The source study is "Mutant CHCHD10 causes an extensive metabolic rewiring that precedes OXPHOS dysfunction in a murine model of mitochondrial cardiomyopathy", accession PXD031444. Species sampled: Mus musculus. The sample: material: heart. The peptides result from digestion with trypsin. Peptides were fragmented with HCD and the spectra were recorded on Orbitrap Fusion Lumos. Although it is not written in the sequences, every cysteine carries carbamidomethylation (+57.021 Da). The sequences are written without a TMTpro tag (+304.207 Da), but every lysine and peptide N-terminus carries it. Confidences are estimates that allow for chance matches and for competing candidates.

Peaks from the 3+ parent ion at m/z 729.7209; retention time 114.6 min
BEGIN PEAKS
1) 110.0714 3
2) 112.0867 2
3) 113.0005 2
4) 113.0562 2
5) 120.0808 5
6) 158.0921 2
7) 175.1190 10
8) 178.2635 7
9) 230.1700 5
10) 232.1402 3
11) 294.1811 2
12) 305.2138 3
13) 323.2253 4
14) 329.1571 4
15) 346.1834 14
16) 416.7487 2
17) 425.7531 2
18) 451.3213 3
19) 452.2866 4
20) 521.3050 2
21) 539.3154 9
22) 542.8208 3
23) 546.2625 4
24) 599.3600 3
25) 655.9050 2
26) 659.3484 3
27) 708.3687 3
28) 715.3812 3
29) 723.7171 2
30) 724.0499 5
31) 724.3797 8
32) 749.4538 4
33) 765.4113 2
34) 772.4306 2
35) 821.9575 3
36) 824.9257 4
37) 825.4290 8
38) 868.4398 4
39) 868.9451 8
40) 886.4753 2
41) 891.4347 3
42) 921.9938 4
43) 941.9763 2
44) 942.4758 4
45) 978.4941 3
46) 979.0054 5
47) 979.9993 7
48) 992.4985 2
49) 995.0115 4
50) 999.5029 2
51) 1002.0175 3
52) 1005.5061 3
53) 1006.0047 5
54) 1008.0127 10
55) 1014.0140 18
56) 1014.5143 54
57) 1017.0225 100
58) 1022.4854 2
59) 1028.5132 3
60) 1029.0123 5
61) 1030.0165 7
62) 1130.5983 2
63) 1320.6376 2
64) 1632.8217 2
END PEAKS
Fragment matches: no ion series assigned
Match: no reliable match